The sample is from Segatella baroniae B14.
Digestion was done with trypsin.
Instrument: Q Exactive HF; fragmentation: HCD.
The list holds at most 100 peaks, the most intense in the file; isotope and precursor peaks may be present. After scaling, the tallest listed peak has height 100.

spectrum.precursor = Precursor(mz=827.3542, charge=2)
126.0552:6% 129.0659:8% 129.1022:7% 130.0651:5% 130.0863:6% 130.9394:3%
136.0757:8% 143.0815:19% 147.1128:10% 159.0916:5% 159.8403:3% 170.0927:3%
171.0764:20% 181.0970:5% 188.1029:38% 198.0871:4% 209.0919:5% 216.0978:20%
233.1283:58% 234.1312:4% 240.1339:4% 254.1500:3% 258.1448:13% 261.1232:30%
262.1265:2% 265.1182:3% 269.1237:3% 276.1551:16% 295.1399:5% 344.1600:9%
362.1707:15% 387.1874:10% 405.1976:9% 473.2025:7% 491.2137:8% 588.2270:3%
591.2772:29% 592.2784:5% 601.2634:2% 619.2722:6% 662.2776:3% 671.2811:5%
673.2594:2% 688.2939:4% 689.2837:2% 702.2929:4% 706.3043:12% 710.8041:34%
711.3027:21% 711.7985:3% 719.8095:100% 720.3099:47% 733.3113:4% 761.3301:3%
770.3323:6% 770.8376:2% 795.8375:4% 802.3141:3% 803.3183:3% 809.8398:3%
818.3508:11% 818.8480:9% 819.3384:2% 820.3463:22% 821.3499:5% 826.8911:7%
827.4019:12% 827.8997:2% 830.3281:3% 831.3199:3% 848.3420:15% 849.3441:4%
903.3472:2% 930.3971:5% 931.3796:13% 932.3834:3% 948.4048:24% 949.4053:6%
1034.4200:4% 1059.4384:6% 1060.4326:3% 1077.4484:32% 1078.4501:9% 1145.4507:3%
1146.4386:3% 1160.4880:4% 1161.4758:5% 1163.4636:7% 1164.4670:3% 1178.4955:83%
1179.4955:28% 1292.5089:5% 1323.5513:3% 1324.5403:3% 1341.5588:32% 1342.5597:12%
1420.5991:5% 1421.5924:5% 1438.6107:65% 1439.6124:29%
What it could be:
- NTPYTEQNDWEEK (99%)
Modifications: none
Monoisotopic mass: 1652.6954 Da
Matched intensity: 84%
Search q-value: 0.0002
Protein's organism: Segatella baroniae
Order taken from the database: none
Ion assignments: 129.1022 is y1-H2O, 130.0863 is y1-NH3, 136.0757 is imm Y, 147.1128 is y1, 159.0916 is imm W, 188.1029 is a2, 198.0871 is b2-H2O, 216.0978 is b2, 233.1283 is PY-CO internal, 234.1312 is PY-CO internal iso1, 258.1448 is y2-H2O, 261.1232 is PY internal, 262.1265 is PY internal iso1, 265.1182 is YT internal, 276.1551 is y2, 295.1399 is b3-H2O, 344.1600 is TPY-H2O internal, 362.1707 is TPY internal, 387.1874 is y3-H2O, 405.1976 is y3, 473.2025 is TEQN internal, 491.2137 is PYTE internal, 591.2772 is y4, 592.2784 is y4 iso1, 619.2722 is PYTEQ internal, 662.2776 is y10-H2O++, 671.2811 is y10++, 688.2939 is b6-H2O, 689.2837 is b6-NH3, 706.3043 is b6, 710.8041 is y11-H2O++, 711.3027 is y11-H2O++ iso1, 711.7985 is y11-H2O++ iso2, 719.8095 is y11++, 720.3099 is y11++ iso1, 733.3113 is PYTEQN internal, 761.3301 is y12-H2O++, 770.3323 is y12++, 770.8376 is y12++ iso1, 803.3183 is y6-NH3, 818.3508 is prec-H2O++, 818.8480 is prec-H2O++ iso1, 820.3463 is y6, 821.3499 is y6 iso1, 930.3971 is b8-H2O, 931.3796 is b8-NH3, 932.3834 is b8-NH3 iso1, 948.4048 is b8, 949.4053 is b8 iso1, 1059.4384 is y8-H2O, 1060.4326 is y8-H2O iso1, 1077.4484 is y8, 1078.4501 is y8 iso1, 1160.4880 is y9-H2O, 1161.4758 is y9-NH3, 1178.4955 is y9, 1179.4955 is y9 iso1, 1323.5513 is y10-H2O, 1341.5588 is y10, 1342.5597 is y10 iso1, 1420.5991 is y11-H2O, 1421.5924 is y11-H2O iso1, 1438.6107 is y11, 1439.6124 is y11 iso1